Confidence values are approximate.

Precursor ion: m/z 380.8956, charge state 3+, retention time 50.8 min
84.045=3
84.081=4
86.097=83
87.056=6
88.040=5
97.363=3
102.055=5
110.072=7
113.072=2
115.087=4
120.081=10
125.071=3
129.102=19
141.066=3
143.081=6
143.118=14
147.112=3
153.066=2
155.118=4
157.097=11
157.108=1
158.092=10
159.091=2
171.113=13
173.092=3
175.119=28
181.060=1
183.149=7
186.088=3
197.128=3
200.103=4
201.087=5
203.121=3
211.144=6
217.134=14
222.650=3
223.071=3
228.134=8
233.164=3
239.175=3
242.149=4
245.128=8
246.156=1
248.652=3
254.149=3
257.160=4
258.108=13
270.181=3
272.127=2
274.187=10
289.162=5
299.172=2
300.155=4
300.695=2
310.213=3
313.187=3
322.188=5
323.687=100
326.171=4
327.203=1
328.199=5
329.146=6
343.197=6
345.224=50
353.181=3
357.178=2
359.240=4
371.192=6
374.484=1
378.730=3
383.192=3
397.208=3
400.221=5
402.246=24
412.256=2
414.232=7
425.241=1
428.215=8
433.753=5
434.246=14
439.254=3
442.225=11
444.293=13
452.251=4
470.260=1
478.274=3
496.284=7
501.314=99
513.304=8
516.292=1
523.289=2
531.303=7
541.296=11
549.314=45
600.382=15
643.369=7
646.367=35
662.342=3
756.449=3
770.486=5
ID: VAAEGLVGVAVR
Certainty: confident
Modifications: none | Formula: C50H89N15O15 | Monoisotopic mass: 1139.6663 Da | Precursor error: -1.1 ppm | Explained intensity: 53% | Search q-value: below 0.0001 | Protein: Elongation factor Ts (tsf, A1B8E8) | Measured neutral mass: 1139.665 Da | Order taken from the database: V1-A2
Matched peaks: 175.119 = y1+, 274.187 = y2+, 345.224 = y3+, 444.293 = y4+, 222.650 = y4++, 501.314 = y5+, 600.382 = y6+, 300.695 = y6++, 770.486 = y8+, 171.113 = b2+, 242.149 = b3+, 371.192 = b4+, 428.215 = b5+, 541.296 = b6+, 157.108 = y1-H2O+, 158.092 = y1-NH3+, 257.160 = y2-NH3+, 328.199 = y3-NH3+, 353.181 = b4-H2O+, 523.289 = b6-H2O+, 143.118 = a2+, 343.197 = a4+, 400.221 = a5+, 513.304 = a6+, 115.087 = internal AA-CO, 129.102 = internal VG-CO, 143.081 = internal AA, 157.097 = internal VG, 173.092 = internal AE-CO, 201.087 = internal AE, 228.134 = internal GVA, 258.108 = internal AEG, 270.181 = internal GLV, 300.155 = internal EGL, 327.203 = internal GLVG, 329.146 = internal AAEG, 84.045 = immonium E-H2O, 86.097 = immonium L/I, 102.055 = immonium E

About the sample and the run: Source species: Paracoccus denitrificans SD1. Sample conditions: material: cells. The protease here was trypsin. The instrument was Orbitrap Exploris 480, and the fragmentation method was HCD.